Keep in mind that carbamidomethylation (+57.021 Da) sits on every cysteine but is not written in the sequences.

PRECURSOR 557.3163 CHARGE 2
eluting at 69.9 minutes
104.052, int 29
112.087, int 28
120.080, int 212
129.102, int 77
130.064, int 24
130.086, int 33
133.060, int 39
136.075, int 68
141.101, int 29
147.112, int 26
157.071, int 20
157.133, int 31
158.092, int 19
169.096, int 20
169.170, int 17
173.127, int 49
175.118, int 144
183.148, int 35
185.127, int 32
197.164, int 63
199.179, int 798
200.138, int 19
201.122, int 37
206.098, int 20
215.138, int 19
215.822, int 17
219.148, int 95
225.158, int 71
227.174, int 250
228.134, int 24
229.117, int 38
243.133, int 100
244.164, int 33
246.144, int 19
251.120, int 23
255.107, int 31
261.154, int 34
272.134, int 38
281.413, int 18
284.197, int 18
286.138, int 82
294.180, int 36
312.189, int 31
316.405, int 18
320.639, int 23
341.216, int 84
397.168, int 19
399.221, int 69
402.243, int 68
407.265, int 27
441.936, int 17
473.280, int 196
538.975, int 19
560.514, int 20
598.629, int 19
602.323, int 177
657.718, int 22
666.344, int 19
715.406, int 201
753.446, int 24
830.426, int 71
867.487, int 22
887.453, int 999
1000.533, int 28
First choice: LIGDLEALNR
Estimated probability: 99%
Competing matches: none
PTMs: none; Elemental formula: C48H84N14O16; Share of listed intensity explained: 70%; Cleavages seen: 8 of 9; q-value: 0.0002; Residues whose order the peaks leave open: L8-N9
Peak annotations: immonium R-NH3 (112.087), int(AL-CO) (157.133), y1-NH3 (158.092), y1 (175.118), int(AL) (185.127), a2 (199.179), int(LN-CO) (200.138), int(DL-CO) (201.122), int(LE-CO) (215.138), b2 (227.174), int(LN) (228.134), int(DL) (229.117), int(LE) (243.133), y2-NH3 (272.134), b3 (284.197), int(IGD) (286.138), b4 (399.221), y3 (402.243), y4 (473.280), y5 (602.323), y6 (715.406), y7 (830.426), y8 (887.453), y9 (1000.533)

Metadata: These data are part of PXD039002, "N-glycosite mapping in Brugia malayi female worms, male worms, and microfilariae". The material is from Brugia malayi. Recorded for this sample: material: whole worms; time: adult female; treatment: PNGase F deglycosylation in 18O water; extract: total tryptic peptides (no enrichment). The protein sample was treated with trypsin for digestion. Spectra were recorded on Q Exactive using HCD fragmentation.